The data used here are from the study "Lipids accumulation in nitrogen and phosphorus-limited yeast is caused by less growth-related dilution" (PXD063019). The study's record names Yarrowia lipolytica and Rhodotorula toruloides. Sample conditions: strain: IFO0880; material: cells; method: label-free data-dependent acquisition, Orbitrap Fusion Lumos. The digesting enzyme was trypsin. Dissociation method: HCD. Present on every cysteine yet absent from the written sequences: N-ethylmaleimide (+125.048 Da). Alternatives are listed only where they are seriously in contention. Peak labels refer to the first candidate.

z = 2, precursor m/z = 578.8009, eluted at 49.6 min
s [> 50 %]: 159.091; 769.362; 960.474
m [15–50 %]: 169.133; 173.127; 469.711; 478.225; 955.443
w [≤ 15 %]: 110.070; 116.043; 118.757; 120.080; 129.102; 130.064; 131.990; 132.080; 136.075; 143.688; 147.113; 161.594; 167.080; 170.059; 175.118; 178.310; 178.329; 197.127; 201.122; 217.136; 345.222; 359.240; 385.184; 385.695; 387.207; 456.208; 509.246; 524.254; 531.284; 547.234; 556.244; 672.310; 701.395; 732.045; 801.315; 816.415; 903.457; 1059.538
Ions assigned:
175.118,y1
359.240,y3
531.284,y5
701.395,y7
816.415,y8
903.457,y9
960.474,y10
1059.538,y11
197.127,b2
456.208,b5
169.133,a2
Top hit: PVGSDGLGDIAR
Certainty: confident, 99%
Modifications: none; Chemical formula: C48H81N15O18; Precursor error: -1.0 ppm; Bonds covered: 8 of 11; Cleavage: one end was not made by the enzyme; Order taken from the database: G6-L7, G8-D9, I10-A11